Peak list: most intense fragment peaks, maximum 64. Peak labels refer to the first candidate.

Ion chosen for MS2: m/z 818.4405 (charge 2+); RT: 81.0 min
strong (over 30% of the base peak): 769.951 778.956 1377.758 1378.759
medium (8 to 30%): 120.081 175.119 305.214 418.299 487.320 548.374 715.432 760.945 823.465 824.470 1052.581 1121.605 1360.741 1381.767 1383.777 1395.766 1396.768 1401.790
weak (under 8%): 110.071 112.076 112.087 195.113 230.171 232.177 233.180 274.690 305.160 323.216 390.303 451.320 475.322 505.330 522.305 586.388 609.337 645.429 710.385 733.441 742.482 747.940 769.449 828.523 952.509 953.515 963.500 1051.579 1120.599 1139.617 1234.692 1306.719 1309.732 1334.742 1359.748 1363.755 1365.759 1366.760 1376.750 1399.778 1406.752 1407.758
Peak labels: y_1 +R 175.12, y_4 +SLF 522.31, y_5 +S 609.34, y_6 +T 710.39, y_7 +L 823.47, y_8 +E 952.51, y_9 +V 1051.58, b_1 +[TMTpro]-L 418.30, y_2-NH3 305.16, y_10-H3PO4 1120.60, b_2-H3PO4 487.32, b_3-H3PO4 586.39, b_4-H3PO4 715.43, b_5-H3PO4 828.52, a_1 390.30, p-H3PO4++ 769.45, imm. R-NH3 112.09, imm. F 120.08, whole tag 305.21, y_7 iso1 824.47
Possible peptides:
1. [TMTpro]-LS[Phospho]VELTSSLFR	0.99
Mods: a TMTpro tag on the N-terminus and phosphorylation on S2; Elemental formula: C64[13C]7H120N15[15N]2O24P; Intensity explained: 19%; Backbone bonds with an ion: 8 of 10; Protein match: Catenin beta-1 (CTNNB1, P35222); Residues: 674-684; Protein's organism: Homo sapiens; Stretches of unproven order: S8-F10

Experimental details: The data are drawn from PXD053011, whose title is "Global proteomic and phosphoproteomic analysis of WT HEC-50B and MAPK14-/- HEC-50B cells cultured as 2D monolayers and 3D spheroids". Taxonomy: Homo sapiens. The sample: strain: HEC-50B; material: cells; time: 12 days culture; extract: phosphopeptides (Fe-NTA enrichment); mixed conditions: wild type and MAPK14 knockout, 2D monolayer and 3D spheroid; fraction: 3. For digestion, trypsin was used. MS instrument: Orbitrap Exploris 480 | fragmentation: HCD.